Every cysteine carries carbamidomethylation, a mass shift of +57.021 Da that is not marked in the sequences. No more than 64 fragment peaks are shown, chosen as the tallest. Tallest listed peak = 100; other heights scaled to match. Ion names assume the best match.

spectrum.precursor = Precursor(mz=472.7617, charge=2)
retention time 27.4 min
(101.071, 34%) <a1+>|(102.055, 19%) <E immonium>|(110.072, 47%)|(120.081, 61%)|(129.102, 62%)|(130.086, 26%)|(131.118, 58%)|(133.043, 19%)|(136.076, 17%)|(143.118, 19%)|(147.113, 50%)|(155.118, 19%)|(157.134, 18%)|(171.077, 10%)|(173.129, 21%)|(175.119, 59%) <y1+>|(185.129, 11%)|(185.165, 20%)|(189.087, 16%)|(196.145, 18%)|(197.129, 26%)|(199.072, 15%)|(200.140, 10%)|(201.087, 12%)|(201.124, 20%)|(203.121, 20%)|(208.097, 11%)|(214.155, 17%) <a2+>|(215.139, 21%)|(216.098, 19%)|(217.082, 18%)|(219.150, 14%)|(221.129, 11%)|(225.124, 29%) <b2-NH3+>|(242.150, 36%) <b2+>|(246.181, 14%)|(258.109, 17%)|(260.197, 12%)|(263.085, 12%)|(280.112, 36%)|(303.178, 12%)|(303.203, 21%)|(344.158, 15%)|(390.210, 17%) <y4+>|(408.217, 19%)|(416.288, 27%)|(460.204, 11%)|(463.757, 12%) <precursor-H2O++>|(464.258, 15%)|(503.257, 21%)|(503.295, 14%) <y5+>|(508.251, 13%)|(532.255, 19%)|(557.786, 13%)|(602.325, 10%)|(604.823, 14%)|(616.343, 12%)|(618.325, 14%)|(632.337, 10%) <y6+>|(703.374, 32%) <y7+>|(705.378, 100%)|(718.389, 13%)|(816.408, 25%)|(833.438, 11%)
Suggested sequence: QLAELAGSR
Confidence: 0.98
Alternative assignments: none
Calculated monoisotopic mass: 943.5087 Da
Precursor mass error: +0.2 ppm
Share of listed intensity explained: 19%
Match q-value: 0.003
Species: Mus musculus
Neutral mass: 943.509 Da
Residues the ladder does not order: Q1-L2, A6-S8

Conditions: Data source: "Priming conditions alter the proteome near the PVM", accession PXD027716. Biological source: Mus musculus. Conditions of this sample: strain: T. gondii ME49 expressing GFP and luciferase; material: bone marrow-derived dendritic cells; treatment: Toxoplasma gondii infection; time: 2 h post-infection. Proteolytic enzyme: trypsin. The instrument in this experiment was Q Exactive HF; ions were fragmented by HCD.